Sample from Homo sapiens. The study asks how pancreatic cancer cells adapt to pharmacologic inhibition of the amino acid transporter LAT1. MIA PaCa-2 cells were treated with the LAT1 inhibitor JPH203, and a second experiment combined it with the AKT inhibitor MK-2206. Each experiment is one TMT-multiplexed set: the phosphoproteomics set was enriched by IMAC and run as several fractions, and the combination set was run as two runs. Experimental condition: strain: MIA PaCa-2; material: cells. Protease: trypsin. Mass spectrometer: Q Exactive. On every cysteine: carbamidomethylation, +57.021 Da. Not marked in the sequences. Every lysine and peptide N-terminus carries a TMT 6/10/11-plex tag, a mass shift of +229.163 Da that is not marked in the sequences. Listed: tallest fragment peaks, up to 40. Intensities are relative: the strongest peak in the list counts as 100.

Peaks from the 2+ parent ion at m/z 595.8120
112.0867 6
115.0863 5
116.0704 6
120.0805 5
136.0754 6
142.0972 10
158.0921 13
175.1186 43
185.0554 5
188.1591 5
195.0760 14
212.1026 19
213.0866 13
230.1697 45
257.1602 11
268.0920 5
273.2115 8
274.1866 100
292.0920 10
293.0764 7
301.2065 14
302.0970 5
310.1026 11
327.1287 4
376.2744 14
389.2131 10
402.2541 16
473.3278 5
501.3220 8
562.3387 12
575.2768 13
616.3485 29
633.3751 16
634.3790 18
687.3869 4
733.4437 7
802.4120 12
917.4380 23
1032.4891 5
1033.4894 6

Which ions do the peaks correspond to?
175.1186,y1
274.1866,y2
389.2131,y3
575.2768,y5
301.2065,b1
402.2541,b2
501.3220,b3
616.3485,b4
687.3869,b5
802.4120,b6
917.4380,b7
158.0921,y1-NH3
257.1602,y2-NH3
273.2115,a1
473.3278,a3
302.0970,internal DAD
112.0867,Imm-R-NH3
230.1697,intact tag

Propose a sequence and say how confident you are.
ATVDADDVR
Est. probability: 0.99
Lower-ranked matches: none

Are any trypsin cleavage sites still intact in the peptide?
None.